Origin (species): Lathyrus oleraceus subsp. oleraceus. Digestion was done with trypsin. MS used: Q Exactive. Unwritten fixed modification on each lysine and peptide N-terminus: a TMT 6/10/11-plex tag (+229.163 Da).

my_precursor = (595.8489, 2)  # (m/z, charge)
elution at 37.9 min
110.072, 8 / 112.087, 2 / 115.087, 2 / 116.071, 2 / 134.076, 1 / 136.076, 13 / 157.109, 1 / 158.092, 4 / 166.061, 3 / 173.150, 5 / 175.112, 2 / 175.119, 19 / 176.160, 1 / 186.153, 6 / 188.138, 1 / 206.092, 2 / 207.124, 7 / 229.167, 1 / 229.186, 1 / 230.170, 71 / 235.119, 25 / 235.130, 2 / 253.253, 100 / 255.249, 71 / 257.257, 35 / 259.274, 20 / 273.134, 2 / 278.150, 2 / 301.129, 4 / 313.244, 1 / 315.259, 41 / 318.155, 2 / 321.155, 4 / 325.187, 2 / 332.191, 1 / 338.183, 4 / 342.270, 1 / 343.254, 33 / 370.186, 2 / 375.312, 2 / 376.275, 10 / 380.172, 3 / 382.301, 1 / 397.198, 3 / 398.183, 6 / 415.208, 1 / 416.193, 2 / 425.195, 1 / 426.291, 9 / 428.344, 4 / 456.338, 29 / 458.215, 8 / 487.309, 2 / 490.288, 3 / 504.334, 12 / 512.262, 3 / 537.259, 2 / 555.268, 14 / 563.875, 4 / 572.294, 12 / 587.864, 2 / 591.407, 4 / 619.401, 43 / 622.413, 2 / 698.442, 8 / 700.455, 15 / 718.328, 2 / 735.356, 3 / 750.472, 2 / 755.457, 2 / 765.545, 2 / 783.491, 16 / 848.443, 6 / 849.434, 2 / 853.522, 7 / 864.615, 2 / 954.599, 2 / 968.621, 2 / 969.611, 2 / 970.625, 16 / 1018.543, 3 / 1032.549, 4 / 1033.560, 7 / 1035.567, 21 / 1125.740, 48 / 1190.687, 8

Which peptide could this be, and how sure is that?
LLYPHYR
Confidence: confident
Could also be: none in contention

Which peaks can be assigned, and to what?
175.12: y1 +R
338.18: y2 +Y
572.29: y4 +PH
735.36: y5 +Y
848.44: y6 +L
343.25: b1 +L
456.34: b2 +L
619.40: b3 +Y
853.52: b5 +PH
157.11: y1-H2O
158.09: y1-NH3
321.16: y2-NH3
458.22: y3-NH3
555.27: y4-NH3
718.33: y5-NH3
698.44: b4-H2O
315.26: a1
428.34: a2
591.41: a3
1190.69: precursor
398.18: int. YPH
110.07: imm(H)
112.09: imm(R-NH3)
136.08: imm(Y)
230.17: whole tag

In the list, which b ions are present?
b1, b2, b3 and b5.

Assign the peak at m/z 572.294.
Ion: y4. m/z: 572.294. Corresponds to the last 4 residues (PHYR), charge 1+.